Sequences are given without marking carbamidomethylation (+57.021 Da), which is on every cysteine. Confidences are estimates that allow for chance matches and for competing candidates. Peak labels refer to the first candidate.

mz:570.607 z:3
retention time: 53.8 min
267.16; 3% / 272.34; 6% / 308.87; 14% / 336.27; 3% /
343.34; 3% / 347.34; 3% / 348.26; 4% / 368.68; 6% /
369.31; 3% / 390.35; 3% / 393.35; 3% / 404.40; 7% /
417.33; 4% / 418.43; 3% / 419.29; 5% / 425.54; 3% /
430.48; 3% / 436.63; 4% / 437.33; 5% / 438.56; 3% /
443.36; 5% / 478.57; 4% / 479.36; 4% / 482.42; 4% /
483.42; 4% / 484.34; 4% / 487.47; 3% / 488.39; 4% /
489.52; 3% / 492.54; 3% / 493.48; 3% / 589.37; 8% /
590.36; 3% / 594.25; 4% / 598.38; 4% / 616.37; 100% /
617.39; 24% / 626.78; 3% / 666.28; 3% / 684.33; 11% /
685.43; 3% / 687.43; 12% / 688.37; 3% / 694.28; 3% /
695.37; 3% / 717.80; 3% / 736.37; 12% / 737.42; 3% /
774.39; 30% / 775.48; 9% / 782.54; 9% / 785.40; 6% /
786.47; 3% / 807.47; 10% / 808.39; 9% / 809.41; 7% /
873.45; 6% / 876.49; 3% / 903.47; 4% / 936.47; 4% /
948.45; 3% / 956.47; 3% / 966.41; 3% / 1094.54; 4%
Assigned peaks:
347.34  y3 +AEK
616.37  y6 +PTA
308.87  y6²⁺
687.43  y7 +A
774.39  y8 +S
903.47  y9 +E
626.78  y12²⁺ +MM[Oxidation]A
684.33  y13²⁺ +D
343.34  b3 +KIT
589.37  b5 +DM
736.37  b6 +M[Oxidation]
807.47  b7 +A
936.47  b8 +E
1094.54  b10 +SA
598.38  y6-H2O
782.54  b15²⁺ or y15-H2O²⁺
590.36  b5 iso1
617.39  y6 iso1
688.37  y7 iso1
737.42  b6 iso1
775.48  y8 iso1
Candidates, best first:
- KITDMM[Oxidation]AESAPTAAEK, probability 70%
- KITDM[Oxidation]MAESAPTAAEK, probability 30%
Too few site-determining ions to place the modification firmly.
Organism: Bdellovibrio bacteriovorus; Observed mass: 1708.799 Da

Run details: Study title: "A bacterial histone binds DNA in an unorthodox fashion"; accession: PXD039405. Sample details: organism: Bdellovibrio bacteriovorus; material: cells; extract: sucrose gradient top fraction (soluble cytosolic proteins); method: LTQ Orbitrap Velos, CID, 120 min stepped gradient. Proteins were digested with trypsin. Fragmentation mode: CID. Low-resolution MS/MS; allow 0.5 m/z on fragment masses.